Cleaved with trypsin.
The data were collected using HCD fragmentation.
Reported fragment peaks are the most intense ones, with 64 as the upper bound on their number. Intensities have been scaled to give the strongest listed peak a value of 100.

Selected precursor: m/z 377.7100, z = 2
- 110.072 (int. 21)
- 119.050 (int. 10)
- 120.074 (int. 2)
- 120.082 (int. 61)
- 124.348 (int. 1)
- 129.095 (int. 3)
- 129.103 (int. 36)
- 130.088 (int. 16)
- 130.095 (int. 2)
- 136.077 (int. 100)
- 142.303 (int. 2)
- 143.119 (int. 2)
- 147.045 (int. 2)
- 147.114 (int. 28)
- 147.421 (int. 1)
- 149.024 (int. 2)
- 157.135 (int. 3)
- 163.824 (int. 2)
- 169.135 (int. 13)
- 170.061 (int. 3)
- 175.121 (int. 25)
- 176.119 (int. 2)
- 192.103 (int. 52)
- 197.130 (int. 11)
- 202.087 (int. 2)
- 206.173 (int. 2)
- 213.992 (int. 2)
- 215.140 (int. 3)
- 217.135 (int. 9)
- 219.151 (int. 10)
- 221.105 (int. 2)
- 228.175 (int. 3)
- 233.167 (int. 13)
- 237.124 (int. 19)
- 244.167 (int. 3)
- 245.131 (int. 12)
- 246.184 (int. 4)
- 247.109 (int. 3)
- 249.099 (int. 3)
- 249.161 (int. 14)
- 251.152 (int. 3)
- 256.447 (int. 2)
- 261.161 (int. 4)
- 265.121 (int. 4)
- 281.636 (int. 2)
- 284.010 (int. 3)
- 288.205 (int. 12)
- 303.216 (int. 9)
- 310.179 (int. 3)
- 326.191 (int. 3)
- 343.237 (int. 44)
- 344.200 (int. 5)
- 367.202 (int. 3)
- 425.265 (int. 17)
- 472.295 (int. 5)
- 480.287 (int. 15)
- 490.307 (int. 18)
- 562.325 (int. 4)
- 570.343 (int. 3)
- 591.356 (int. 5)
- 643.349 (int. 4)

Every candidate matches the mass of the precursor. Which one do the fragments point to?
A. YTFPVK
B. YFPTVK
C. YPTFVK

A fits best. b and y ions matched: 6 for A, 3 for B and 3 for C.

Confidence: fairly confident
Peaks accounted for: Y immonium 136.08, F immonium 120.08, y_3 343.24, y_1-H2O 129.10, y_1 147.11, a_2 237.12, y_4 490.31, y_1-NH3 130.09, int PV-CO 169.14, int FP 245.13, int PV 197.13, int FP-CO 217.14, y_5 591.36, y_4-H2O 472.30, int FPV 344.20, y_2 246.18, b_2 265.12, b_2-H2O 247.11